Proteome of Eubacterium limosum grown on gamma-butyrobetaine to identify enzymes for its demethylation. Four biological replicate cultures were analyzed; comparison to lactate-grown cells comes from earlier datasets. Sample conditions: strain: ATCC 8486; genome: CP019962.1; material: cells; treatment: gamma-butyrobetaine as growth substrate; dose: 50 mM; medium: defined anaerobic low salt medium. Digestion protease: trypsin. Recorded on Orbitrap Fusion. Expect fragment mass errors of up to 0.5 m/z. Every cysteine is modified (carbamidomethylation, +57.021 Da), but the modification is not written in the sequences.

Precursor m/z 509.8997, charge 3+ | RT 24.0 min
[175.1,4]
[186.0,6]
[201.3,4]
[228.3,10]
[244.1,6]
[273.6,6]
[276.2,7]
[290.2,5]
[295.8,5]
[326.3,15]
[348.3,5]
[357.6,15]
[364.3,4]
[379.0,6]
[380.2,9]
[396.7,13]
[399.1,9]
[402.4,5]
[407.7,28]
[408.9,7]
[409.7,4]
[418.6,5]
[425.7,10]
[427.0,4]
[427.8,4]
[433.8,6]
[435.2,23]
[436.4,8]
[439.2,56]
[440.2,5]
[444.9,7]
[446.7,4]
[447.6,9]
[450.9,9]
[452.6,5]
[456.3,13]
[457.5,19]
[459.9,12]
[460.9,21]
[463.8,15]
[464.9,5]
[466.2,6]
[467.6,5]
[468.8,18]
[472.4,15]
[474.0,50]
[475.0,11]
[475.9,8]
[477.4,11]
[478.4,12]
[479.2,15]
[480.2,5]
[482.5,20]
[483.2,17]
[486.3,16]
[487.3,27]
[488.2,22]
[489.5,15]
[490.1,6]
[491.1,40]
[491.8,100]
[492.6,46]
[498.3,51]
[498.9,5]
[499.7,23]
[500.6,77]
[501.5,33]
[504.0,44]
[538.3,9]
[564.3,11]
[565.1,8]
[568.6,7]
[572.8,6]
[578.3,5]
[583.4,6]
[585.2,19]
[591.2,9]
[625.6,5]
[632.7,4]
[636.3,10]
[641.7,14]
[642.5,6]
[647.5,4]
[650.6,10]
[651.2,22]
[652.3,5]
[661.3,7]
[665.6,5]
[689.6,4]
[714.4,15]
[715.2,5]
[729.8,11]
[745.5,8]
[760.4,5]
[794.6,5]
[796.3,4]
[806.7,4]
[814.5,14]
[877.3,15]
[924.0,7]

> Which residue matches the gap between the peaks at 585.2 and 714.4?
The observed gap, 129.2, agrees with the residue mass of glutamate (E), 129.0.

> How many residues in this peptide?
It has 13 residues.

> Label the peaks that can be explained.
y3+ (348.3), y4+ (435.2), y5+ (564.3), y6+ (651.2), y6++ (326.3), y7+ (814.5), y7++ (407.7), y8++ (472.4), b4+ (486.3), b5+ (585.2), b6+ (714.4), b6++ (357.6), b7+ (877.3), b7++ (439.2), b8-H2O++ (474.0), b9-H2O++ (538.3), p-H2O+++ (504.0), y6+ 13C (652.3), b6+ 13C (715.2)

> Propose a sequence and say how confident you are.
NIEEVEYSESSNK
Assignment confidence: very strong

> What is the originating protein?
Cation diffusion facilitator family transporter (PTZ04_09740, A0ABT5UNK6), residues 9 to 21 (shared; other genes: 2).